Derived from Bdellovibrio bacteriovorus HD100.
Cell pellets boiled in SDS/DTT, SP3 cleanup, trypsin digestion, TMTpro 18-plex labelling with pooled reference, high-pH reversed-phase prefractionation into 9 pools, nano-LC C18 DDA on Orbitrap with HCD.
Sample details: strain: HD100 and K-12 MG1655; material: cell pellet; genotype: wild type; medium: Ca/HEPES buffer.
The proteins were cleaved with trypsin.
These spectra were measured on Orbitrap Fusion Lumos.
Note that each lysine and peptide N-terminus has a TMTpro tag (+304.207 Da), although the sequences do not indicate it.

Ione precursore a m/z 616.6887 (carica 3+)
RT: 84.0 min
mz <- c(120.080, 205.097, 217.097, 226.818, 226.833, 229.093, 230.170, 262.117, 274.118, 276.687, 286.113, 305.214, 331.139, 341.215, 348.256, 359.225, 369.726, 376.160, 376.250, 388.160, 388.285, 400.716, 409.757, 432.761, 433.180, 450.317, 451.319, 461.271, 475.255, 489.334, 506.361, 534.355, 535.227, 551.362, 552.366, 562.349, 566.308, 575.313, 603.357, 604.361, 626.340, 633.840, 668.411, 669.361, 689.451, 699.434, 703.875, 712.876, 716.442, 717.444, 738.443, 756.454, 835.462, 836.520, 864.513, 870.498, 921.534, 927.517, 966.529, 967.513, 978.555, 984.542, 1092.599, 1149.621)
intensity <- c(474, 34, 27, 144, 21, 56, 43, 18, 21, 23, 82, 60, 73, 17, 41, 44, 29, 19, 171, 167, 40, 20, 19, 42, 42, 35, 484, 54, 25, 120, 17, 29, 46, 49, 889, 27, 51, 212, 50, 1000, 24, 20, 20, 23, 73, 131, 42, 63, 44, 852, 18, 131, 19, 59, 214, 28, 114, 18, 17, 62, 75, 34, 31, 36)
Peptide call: AIDLFGGNGFTK
Conf.: 99%
Alternatives: none found
Mods: only the fixed ones
Chemical formula: C73[13C]14H136N16[15N]4O23
Error: +0.2 ppm
Explained intensity: 79%
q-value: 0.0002
Neutral mass: 1847.044 Da
Assigned peaks:
ion	m/z
b3	604.36
y2	552.37
b4	717.44
y1	451.32
immonium F	120.08
b5	864.51
b1	376.25
y3	699.43
y4	756.45
b2	489.33
b6	921.53
int. GGNG	286.11
b7	978.56
a4	689.45
y7-NH3	967.51
intact tag	305.21
a5	836.52
int. GGN	229.09
y8^2	566.31
a1	348.26
b9	1149.62
y7	984.54
int. FG	205.10
b8	1092.60
y4-H2O^2	369.73
y2-H2O	534.36
y5	870.50
y2^2	276.69
int. FGGN	376.16
int. FGG	262.12
y4-H2O	738.44
y6	927.52
y3-H2O^2	341.22
y7-H2O	966.53